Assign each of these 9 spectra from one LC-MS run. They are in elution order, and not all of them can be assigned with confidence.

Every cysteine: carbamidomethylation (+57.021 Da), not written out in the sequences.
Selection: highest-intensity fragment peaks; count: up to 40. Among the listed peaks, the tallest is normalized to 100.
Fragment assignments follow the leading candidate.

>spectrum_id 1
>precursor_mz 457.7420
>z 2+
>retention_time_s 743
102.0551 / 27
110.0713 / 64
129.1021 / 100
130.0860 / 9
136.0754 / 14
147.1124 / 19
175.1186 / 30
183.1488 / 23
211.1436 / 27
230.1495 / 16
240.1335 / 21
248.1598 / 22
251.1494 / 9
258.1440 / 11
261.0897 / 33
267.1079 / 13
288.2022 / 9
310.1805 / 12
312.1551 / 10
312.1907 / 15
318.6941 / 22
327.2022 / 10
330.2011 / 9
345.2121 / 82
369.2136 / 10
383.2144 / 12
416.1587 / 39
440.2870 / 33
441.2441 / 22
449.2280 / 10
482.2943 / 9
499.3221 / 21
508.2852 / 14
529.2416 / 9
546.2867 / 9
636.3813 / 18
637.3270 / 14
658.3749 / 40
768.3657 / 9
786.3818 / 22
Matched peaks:
416.1587	y3
529.2416	y4
786.3818	y7
499.3221	b5
636.3813	b6
318.6941	b6++
383.2144	b7++
261.0897	y2-H2O
768.3657	y7-H2O
369.2136	b4-NH3
482.2943	b5-NH3
310.1805	b6-NH3++
449.2280	precursor-NH3++
240.1335	internal GTV-H2O
258.1440	internal GTV
102.0551	E immonium
110.0713	H immonium
Best hit: KGTVIHEM, 99%
Mods: none | Elemental formula: C39H67N11O12S | Termini: one end was not made by the enzyme

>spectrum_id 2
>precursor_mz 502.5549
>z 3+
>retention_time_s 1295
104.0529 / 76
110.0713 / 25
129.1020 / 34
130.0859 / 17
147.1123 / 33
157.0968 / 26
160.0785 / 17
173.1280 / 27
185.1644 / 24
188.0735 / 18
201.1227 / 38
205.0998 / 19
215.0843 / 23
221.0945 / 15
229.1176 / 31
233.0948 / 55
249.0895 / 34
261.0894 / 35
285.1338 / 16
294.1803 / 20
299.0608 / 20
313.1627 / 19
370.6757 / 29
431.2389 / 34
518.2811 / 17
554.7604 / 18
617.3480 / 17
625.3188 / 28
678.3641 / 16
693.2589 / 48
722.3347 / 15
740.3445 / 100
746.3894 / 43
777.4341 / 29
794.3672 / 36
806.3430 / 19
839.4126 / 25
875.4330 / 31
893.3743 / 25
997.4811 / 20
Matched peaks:
147.1123	y1
294.1803	y2
431.2389	y3
625.3188	y5
313.1627	y5++
740.3445	y6
370.6757	y6++
839.4126	y7
997.4811	y9
233.0948	b2
129.1020	y1-H2O
130.0859	y1-NH3
554.7604	y10-H2O++
215.0843	b2-H2O
205.0998	a2
173.1280	internal TV-CO
201.1227	internal TV
221.0945	internal TM[+15.9949]-CO
249.0895	internal TM[+15.9949]
285.1338	internal HF
104.0529	M immonium
110.0713	H immonium
Best hit: MTM[+15.9949]EGTVN[+0.9840]GHHFK, 85%; else M[+15.9949]TMEGTVN[+0.9840]GHHFK, 10%
Mods: oxidation on M3 and deamidation on N8 | Elemental formula: C63H96N18O21S2

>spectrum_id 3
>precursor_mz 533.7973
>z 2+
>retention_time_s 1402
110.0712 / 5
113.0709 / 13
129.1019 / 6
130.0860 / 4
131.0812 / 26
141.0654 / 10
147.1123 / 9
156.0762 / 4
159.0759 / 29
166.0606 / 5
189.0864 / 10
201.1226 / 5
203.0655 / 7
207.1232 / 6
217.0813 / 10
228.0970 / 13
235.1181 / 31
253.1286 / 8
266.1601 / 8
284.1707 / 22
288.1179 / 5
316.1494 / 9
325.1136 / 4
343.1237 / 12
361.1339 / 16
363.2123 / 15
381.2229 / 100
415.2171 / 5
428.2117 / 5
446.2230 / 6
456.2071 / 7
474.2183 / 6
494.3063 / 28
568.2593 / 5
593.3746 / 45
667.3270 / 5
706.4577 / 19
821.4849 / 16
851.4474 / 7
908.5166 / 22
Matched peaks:
147.1123	y1
284.1707	y2
381.2229	y3
494.3063	y4
593.3746	y5
706.4577	y6
821.4849	y7
908.5166	y8
159.0759	b2
361.1339	b4
474.2183	b5
129.1019	y1-H2O
130.0860	y1-NH3
266.1601	y2-H2O
363.2123	y3-H2O
141.0654	b2-H2O
228.0970	b3-H2O
343.1237	b4-H2O
456.2071	b5-H2O
131.0812	a2
446.2230	a5
189.0864	internal TS
203.0655	internal SD
207.1232	internal PH-CO
235.1181	internal PH
316.1494	internal SDI
415.2171	internal SDIV
110.0712	H immonium
Best hit: GTSDIVLPHK, 99%
Mods: none | Elemental formula: C47H79N13O15 | Termini: one end was not made by the enzyme

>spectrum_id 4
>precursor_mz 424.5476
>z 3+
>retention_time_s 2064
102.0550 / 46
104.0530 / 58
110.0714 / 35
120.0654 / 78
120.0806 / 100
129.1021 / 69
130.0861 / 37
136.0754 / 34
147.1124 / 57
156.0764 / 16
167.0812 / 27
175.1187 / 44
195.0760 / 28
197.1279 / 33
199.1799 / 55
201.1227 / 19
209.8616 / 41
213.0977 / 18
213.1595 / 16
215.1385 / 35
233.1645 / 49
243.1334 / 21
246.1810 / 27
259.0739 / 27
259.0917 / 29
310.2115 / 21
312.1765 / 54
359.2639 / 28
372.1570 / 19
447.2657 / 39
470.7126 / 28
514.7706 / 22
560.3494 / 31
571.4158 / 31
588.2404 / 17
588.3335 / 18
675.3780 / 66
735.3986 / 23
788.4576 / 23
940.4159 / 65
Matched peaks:
120.0654	y1
940.4159	b8
470.7126	b8++
102.0550	y1-H2O
215.1385	y2-H2O
104.0530	M immonium
110.0714	H immonium
Best hit: KHDMLEADVIT, 60%; else something else, 40%

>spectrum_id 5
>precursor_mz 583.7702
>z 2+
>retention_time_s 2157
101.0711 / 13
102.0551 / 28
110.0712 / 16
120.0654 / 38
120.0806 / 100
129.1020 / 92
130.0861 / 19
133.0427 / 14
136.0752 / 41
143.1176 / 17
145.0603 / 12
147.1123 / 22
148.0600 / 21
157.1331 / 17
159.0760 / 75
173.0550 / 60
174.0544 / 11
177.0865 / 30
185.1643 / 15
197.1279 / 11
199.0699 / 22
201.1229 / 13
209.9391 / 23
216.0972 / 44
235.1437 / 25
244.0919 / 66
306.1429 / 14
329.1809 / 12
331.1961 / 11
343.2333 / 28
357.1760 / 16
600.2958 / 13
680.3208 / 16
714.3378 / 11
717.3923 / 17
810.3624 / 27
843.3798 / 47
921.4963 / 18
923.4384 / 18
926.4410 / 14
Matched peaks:
120.0654	y1
177.0865	y2
810.3624	y7
923.4384	y8
173.0550	b2
244.0919	b3
357.1760	b4
600.2958	b6
714.3378	b7
843.3798	b8
102.0551	y1-H2O
159.0760	y2-H2O
306.1429	y3-H2O
145.0603	a2
216.0972	a3
329.1809	a4
120.0806	F immonium
Best hit: DGALDKNEFGT, 99%
Mods: none | Elemental formula: C49H75N13O20 | Termini: one end was not made by the enzyme

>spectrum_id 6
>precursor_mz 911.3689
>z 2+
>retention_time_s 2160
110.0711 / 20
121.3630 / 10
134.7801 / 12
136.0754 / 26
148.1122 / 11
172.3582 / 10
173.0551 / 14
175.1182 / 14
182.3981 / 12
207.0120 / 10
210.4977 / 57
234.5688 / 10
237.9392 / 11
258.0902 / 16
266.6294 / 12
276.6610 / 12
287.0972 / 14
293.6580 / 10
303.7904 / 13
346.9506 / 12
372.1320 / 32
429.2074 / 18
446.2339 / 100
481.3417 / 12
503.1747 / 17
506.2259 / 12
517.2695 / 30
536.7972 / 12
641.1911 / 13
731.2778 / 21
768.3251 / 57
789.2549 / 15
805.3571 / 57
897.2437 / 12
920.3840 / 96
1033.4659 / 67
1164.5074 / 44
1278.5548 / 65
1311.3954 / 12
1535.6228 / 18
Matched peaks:
175.1182	y1
446.2339	y4
517.2695	y5
805.3571	y8
920.3840	y9
1033.4659	y10
1164.5074	y11
1278.5548	y12
1535.6228	y14
768.3251	y14++
173.0551	b2
287.0972	b3
789.2549	b7
429.2074	y4-NH3
641.1911	b6-NH3
258.0902	internal PC
372.1320	internal NPC
503.1747	internal PCNM
731.2778	internal PCNMID
Best hit: N[+0.9840]GNPCNMIDGCAAPSSR, 95%
Mods: deamidation on N1 | Elemental formula: C69H112N24O28S3

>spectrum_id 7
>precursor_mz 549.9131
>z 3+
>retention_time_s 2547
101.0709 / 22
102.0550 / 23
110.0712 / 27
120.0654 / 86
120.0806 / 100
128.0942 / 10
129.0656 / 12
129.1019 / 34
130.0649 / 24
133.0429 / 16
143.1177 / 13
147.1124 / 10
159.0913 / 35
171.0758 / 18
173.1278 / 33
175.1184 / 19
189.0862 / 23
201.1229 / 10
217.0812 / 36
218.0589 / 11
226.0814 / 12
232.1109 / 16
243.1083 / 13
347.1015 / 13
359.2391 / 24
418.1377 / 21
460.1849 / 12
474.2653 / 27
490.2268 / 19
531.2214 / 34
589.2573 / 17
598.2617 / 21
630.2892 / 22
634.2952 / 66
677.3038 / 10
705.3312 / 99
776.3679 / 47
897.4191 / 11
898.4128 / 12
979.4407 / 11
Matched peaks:
120.0654	y1
217.0812	b2
979.4407	b9
490.2268	b9++
598.2617	b11++
102.0550	y1-H2O
589.2573	b11-H2O++
189.0862	a2
110.0712	H immonium
120.0806	F immonium
159.0913	W immonium
Best hit: TDGDDKPIHSEWFT, 60%; else something else, 40%

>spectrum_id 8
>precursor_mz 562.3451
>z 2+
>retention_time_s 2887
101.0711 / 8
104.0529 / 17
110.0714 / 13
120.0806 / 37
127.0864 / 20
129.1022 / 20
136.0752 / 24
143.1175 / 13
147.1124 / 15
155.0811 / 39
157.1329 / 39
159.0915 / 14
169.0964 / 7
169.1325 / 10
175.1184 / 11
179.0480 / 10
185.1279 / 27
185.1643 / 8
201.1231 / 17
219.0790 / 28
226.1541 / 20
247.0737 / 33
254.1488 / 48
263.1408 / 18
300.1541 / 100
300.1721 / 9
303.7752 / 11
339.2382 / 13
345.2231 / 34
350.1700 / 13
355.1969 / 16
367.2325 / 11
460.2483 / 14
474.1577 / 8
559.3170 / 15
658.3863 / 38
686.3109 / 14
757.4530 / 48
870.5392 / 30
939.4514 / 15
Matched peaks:
175.1184	y1
345.2231	y3
460.2483	y4
559.3170	y5
658.3863	y6
757.4530	y7
870.5392	y8
155.0811	b2
254.1488	b3
367.2325	b4
127.0864	a2
226.1541	a3
339.2382	a4
Best hit: GPVIVVVN[+0.9840]GIR, 99%
Mods: deamidation on N8 | Elemental formula: C51H90N14O14

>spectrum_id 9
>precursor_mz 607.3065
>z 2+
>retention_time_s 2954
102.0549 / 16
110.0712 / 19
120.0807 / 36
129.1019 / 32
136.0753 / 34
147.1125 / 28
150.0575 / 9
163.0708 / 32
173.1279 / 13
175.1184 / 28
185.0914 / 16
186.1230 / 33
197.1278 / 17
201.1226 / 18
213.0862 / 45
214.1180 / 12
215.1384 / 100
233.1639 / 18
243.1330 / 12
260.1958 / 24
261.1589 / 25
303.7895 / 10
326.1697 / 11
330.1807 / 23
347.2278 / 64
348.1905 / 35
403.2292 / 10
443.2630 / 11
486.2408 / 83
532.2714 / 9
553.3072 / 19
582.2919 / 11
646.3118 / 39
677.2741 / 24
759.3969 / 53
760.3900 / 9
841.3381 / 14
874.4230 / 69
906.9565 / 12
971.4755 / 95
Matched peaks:
175.1184	y1
403.2292	y3
532.2714	y4
646.3118	y5
759.3969	y6
874.4230	y7
971.4755	y8
486.2408	y8++
243.1330	b2
102.0549	a1
215.1384	a2
185.0914	internal PD-CO
213.0862	internal PD
326.1697	internal IPD
Best hit: EIPDLNELDR, 99%
Mods: none | Elemental formula: C51H84N14O20 | Termini: one end was not made by the enzyme

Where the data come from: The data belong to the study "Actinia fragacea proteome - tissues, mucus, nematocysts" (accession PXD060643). The sample material stems from Actinia fragacea. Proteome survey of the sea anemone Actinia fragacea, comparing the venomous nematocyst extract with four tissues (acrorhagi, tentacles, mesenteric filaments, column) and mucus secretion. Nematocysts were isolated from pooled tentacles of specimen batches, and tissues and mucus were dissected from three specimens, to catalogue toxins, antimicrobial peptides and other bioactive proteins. Conditions of this sample: extract: SDT buffer protein extract, trypsin digest. Peptides were generated by digestion with trypsin. Fragment spectra were generated by HCD and measured on Q Exactive HF.